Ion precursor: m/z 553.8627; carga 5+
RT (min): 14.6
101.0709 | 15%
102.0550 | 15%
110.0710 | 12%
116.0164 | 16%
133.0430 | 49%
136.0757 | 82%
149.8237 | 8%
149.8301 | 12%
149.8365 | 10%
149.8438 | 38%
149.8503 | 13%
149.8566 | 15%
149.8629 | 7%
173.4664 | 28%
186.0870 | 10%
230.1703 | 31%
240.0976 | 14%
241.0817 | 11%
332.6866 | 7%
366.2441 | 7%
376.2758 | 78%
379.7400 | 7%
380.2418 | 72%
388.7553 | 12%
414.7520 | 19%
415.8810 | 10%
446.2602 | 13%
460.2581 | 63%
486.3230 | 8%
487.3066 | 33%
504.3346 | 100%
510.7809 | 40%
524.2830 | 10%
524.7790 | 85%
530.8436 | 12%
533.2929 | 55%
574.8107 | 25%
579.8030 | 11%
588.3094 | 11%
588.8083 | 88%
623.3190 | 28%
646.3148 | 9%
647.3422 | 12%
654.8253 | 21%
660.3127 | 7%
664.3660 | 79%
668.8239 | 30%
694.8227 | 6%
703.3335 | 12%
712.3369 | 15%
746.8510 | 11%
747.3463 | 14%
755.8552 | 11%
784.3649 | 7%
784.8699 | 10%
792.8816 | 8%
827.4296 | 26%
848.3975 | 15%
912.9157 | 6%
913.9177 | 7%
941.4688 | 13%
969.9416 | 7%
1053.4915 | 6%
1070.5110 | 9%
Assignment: [+229.1629]-K[+229.1629]GDC[+57.0215]EQC[+57.0215]SSGQENYC[+57.0215]QK[+229.1629]
Probability: 0.99
Lower-ranked matches: none
Elemental formula: C103[13C]12H184N29[15N]3O40S3
Monoisotopic mass: 2764.2823 Da
Precursor mass error: -1.9 ppm
Backbone bonds with an ion: 14 of 16
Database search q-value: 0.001
Precursor neutral mass: 2764.277 Da
Fragment annotation: 101.0709 -> imm Q, 102.0550 -> imm E, 133.0430 -> imm C(cam), 136.0757 -> imm Y, 186.0870 -> internal-GQ, 230.1703 -> cleaved tag, 332.6866 -> y3^2, 376.2758 -> y1, 380.2418 -> b3^2, 460.2581 -> b4^2, 486.3230 -> y2-H2O, 487.3066 -> y2-NH3, 504.3346 -> y2, 524.7790 -> b5^2, 579.8030 -> b6-H2O^2, 588.8083 -> b6^2, 647.3422 -> y3-NH3, 660.3127 -> b7-NH3^2, 664.3660 -> y3, 668.8239 -> b7^2, 703.3335 -> b8-H2O^2, 712.3369 -> b8^2, 746.8510 -> b9-H2O^2, 747.3463 -> b9-NH3^2, 755.8552 -> b9^2, 784.3649 -> b10^2, 784.8699 -> b10^2 isotope, 827.4296 -> y4, 848.3975 -> b11^2, 912.9157 -> b12^2, 941.4688 -> y5, 969.9416 -> b13^2, 1053.4915 -> y6-NH3, 1070.5110 -> y6

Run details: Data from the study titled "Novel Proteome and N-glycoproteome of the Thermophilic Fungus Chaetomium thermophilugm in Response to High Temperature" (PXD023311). This sample is of Thermochaetoides thermophila origin. Conditions of this sample: strain: CGMCC 3.17990; material: mycelium; medium: CCM medium; time: 3 days growth; temperature: 30, 50 and 55 °C mixed in one TMT set; fraction: 3. Enzyme used for proteolysis: trypsin. Acquired on Q Exactive Plus with HCD.